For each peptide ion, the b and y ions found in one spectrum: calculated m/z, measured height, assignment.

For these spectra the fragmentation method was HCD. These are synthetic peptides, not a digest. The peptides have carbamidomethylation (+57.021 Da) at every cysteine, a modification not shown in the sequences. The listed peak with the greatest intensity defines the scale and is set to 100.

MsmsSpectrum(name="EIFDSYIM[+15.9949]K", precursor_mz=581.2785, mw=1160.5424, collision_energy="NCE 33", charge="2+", masses=[147.1128,243.1339,294.1482,407.2323,460.2151,570.2956,657.3276,772.3546,919.4230], heights=[37,67,99,43,7,35,89,100,88], label=["y1","b2","y2","y3","y7 2+","y4","y5","y6","y7"])

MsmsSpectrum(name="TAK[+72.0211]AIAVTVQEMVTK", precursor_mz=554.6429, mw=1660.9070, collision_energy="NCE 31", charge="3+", masses=[147.1128,173.0921,187.1077,248.1605,314.6869,347.2289,368.1889,373.2082,444.2453,464.2791,468.2469,478.2694,553.2997,557.3293,607.3120,628.3665,658.3500,735.3705,828.4825,834.4390,935.4866], heights=[95,66,44,62,12,28,49,61,52,8,21,57,13,20,34,52,8,100,3,49,75], label=["y1","b2","b3 2+","y2","b6 2+","y3","y6 2+","b3","b4","b9 2+","y8 2+","y4","y10 2+","b5","y5","b6","b12 2+","y6","b8","y7","y8"])

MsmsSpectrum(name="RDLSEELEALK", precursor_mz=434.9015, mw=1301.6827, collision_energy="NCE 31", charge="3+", masses=[147.1128,166.1206,230.6419,236.6293,260.1969,272.1353,287.1840,331.2340,385.2194,422.2140,460.2766,472.2514,486.7353,573.3607,601.2940,702.4033,730.3366,831.4458,843.4207,972.4633,1043.5004], heights=[78,1,1,5,36,52,14,50,73,1,69,57,1,67,100,49,76,12,14,5,1], label=["y1","y3 2+","y4 2+","b4 2+","y2","b2","y5 2+","y3","b3","b7 2+","y4","b4","b8 2+","y5","b5","y6","b6","y7","b7","b8","b9"])

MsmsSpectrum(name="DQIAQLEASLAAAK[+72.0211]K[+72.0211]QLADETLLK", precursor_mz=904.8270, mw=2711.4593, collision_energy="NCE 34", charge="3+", masses=[147.1128,244.0928,260.1969,357.1768,373.2809,428.2140,474.3286,556.2725,603.3712,669.3566,715.9087,718.3981,789.4352,798.3992,902.5193,956.4683,1030.5779,1140.5895,1230.6940,1430.8101,1501.8472,1572.8843,1643.9214], heights=[12,100,13,35,9,15,12,9,17,11,4,17,37,6,30,7,26,6,36,16,15,14,9], label=["y1","b2","y2","b3","y3","b4","y4","b5","y5","b6","y11 2+","y6","y7","b7","y8","b9","y9","b11","y10","y11","y12","y13","y14"])

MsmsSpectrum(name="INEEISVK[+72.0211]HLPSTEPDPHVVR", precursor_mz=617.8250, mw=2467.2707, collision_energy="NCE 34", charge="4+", masses=[175.1190,228.1343,255.6610,274.1874,304.1874,357.1768,373.2558,410.2272,486.2195,510.3147,561.7931,561.9653,607.3674,618.3351,623.9988,661.6935,673.8568,722.3944,742.3862,819.4471,935.4945,948.4897,1049.5375,1122.5790,1136.5695,1233.6222,1346.7063], heights=[20,24,20,6,79,7,16,24,5,14,4,2,100,18,5,2,5,4,2,46,5,7,6,6,6,33,4], label=["y1","b2","y4 2+","y2","y5 2+","b3","y3","y7 2+","b4","y4","b9 2+","y14 3+","y5","b10 2+","y16 3+","y17 3+","y12 2+","y6","y13 2+","y7","y16 2+","y8","y9","b9","y10","y11","y12"])

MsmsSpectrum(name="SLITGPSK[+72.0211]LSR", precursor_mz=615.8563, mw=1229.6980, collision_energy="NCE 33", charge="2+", masses=[175.1190,201.1234,262.1510,314.2074,375.2350,380.2216,408.7323,415.2551,459.2562,575.3511,656.3614,662.3832,759.4359,816.4574,917.5051,1030.5891], heights=[19,42,4,10,5,17,10,4,5,2,4,5,42,64,100,38], label=["y1","b2","y2","b3","y3","y6 2+","y7 2+","b4","y8 2+","y4","b7","y5","y6","y7","y8","y9"])

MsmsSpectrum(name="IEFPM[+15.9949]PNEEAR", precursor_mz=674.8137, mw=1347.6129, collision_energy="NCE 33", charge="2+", masses=[175.1190,243.1339,246.1561,358.1721,375.1987,480.2162,715.3369,862.3723,959.4251], heights=[34,100,21,10,10,7,99,6,9], label=["y1","b2","y2","y6 2+","y3","y8 2+","y6","y7","y8"])

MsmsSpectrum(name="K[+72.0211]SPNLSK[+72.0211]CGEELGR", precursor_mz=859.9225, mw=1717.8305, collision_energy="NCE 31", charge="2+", masses=[175.1190,232.1404,288.1554,474.2671,499.2511,510.7426,558.7713,603.3097,610.8006,612.3351,660.3311,687.8139,1020.4778,1059.5139,1374.6206], heights=[59,58,67,13,42,8,19,100,6,36,33,31,11,11,17], label=["y1","y2","b2","y4","b4","y8 2+","b9 2+","y5","y10 2+","b5","y6","b11 2+","y8","b8","b11"])

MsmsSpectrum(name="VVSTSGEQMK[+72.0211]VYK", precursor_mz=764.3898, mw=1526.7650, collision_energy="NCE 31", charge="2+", masses=[147.1128,199.1441,286.1761,310.1761,387.2238,409.2445,434.7335,474.2558,499.2548,527.7655,531.2773,571.2816,609.3607,621.8054,660.3199,665.3214,740.4011,788.3785,868.4597,919.4189,997.5023,1054.5238,1119.5350,1141.5558,1218.6035,1242.6035,1329.6355,1428.7039], heights=[21,100,19,35,2,22,1,1,2,2,1,8,20,3,3,1,16,2,18,2,10,40,1,41,1,17,57,1], label=["y1","b2","b3","y2","b4","y3","y6 2+","b5","y7 2+","y8 2+","b6","y9 2+","y4","y10 2+","b7","y11 2+","y5","b8","y6","b9","y7","y8","b10","y9","b11","y10","y11","y12"])

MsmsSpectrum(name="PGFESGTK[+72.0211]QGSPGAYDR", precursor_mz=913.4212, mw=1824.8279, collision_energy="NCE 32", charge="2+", masses=[155.0815,175.1190,290.1459,302.1499,431.1925,453.2092,518.2245,524.2463,575.2460,678.3206,762.8499,765.3526,822.3741,876.4098,950.4326,1004.4683,1148.5219,1150.5487,1251.5964,1308.6179,1395.6499,1524.6925,1651.7235], heights=[54,65,6,28,37,20,13,9,11,60,16,24,100,2,80,4,10,24,4,32,51,8,4], label=["b2","y1","y2","b3","b4","y3","b5","y4","b6","y6","y14 2+","y7","y8","b8","y9","b9","b11","y10","y11","y12","y13","y14","b16"])